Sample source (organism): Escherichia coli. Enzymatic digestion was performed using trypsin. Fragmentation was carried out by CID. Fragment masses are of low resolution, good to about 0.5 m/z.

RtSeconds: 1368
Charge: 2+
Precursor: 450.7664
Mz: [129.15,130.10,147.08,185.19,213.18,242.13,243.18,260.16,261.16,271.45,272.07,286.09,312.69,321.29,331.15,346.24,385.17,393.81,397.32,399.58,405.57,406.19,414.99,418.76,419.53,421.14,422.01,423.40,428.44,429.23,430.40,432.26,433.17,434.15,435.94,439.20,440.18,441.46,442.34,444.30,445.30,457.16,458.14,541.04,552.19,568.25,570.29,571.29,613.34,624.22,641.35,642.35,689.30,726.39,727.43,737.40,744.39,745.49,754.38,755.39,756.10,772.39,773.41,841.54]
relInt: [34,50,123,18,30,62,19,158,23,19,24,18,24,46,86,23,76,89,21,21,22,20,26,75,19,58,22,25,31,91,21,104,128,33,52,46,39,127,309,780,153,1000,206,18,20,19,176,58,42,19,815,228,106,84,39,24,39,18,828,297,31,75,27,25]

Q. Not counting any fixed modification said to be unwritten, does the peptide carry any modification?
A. Negative.

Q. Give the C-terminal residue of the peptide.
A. The residue is lysine (K).

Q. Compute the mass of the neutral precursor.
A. 899.518 Da, calculated as (m/z − 1.00728) × 2.

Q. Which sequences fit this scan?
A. {"RANDIALK": 0.99}

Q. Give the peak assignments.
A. y1-NH3+ (130.10) | y1+ (147.08) | y2-H2O+ (242.13) | y2+ (260.16) | y3+ (331.15) | a4+ (429.23) | b4-H2O+ (439.20) | y4+ (444.30) | y4+ iso1 (445.30) | b4+ (457.16) | b4+ iso1 (458.14) | b5+ (570.29) | b5+ iso1 (571.29) | a6+ (613.34) | b6+ (641.35) | b6+ iso1 (642.35) | y7-H2O+ or a7+ (726.39) | b7-NH3+ (737.40) | y7+ (744.39) | y7+ iso1 (745.49) | b7+ (754.38) | b7+ iso1 (755.39)

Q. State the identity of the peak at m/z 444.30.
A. That's y4+ at m/z 444.30, in other words the last 4 residues (IALK), charge 1+.

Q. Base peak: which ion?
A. At m/z 457.16 the ion is b4+, which denotes the first 4 residues (RAND), charge 1+.

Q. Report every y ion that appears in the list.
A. y1, y2, y3, y4 and y7.